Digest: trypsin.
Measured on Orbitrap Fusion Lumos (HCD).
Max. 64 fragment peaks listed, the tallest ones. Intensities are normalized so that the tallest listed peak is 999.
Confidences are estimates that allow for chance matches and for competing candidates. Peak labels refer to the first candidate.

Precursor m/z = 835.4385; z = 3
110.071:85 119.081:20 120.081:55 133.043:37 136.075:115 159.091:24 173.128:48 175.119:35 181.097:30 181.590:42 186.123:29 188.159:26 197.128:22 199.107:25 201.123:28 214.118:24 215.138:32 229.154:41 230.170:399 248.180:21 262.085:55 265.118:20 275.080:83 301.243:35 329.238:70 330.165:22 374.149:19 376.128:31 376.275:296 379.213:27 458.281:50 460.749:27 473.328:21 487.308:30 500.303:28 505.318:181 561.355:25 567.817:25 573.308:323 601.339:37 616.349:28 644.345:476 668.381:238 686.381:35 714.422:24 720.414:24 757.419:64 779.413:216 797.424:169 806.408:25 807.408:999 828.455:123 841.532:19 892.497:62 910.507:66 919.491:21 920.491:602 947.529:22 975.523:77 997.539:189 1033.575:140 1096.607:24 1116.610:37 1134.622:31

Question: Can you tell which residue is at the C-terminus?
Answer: Lysine, K.

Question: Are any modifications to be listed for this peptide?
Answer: Yes, it carries a TMT 6/10/11-plex tag on the N-terminus, carbamidomethylation on C9 and a TMT 6/10/11-plex tag on K17.

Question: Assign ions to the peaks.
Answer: y1 (376.275) | y2 (505.318) | y3 (668.381) | y4 (797.424) | y5 (910.507) | y6 (997.539) | y7 (1096.607) | b1 (329.238) | b2 (458.281) | b3 (573.308) | b4 (644.345) | b5 (807.408) | b6 (920.491) | b7 (1033.575) | b8 (1134.622) | y2-H2O (487.308) | y4-H2O (779.413) | y5-H2O (892.497) | b8-H2O (1116.610) | a1 (301.243) | a4 (616.349) | internal SL-CO (173.128) | internal NV-CO (186.123) | internal LT-H2O (197.128) | internal SL (201.123) | internal NV (214.118) | internal LT (215.138) | internal TC[Carbamidomethyl] (262.085) | internal C[Carbamidomethyl]N (275.080) | internal SLE (330.165) | internal C[Carbamidomethyl]NV (374.149) | internal TC[Carbamidomethyl]N (376.128) | immonium C(cam) (133.043) | immonium Y (136.075) | whole tag (230.170)

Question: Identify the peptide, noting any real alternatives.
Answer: {"[TMT6plex]-VEDAYILTC[Carbamidomethyl]NVSLEYEK[TMT6plex]": 0.99}

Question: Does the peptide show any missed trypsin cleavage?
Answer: No, none.

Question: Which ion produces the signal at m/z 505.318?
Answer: You are looking at y2 at m/z 505.318, which corresponds to the last 2 residues (EK), charge 1+.